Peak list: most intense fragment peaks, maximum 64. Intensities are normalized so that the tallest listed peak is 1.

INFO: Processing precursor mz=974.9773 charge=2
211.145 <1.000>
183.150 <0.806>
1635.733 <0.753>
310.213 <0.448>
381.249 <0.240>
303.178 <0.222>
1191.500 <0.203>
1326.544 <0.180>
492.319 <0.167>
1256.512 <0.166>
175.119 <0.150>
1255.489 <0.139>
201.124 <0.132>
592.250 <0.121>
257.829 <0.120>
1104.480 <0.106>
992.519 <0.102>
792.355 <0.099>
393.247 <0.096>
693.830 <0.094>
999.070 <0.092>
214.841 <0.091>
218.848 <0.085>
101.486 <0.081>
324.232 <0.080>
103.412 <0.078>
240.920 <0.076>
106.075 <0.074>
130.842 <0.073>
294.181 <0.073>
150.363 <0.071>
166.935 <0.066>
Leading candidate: LSIPIVASNM(ox)DTVC(cam)EQR
Match probability: 99%
Formula: C80H137N23O29S2
Monoisotopic mass: 1947.9394 Da
Mass error: +0.3 ppm
Explained intensity: 46%
Precursor neutral mass: 1947.940 Da
Labelled peaks: 175.119 y1; 201.124 b2; 303.178 y2; 310.213 PIV internal; 381.249 PIVA internal; 393.247 b4-18; 592.250 y4; 792.355 y6; 1104.480 y9-64; 1191.500 y10-64; 1255.489 y10; 1326.544 y11; 1635.733 y14

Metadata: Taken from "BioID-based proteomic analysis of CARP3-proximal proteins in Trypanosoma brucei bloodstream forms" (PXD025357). Derived from Trypanosoma brucei. Experimental condition: material: cells; time: bloodstream form. The proteins were cleaved with trypsin. Instrument = Q Exactive. Fragments with a clear isotope pattern were recalculated as singly charged ions.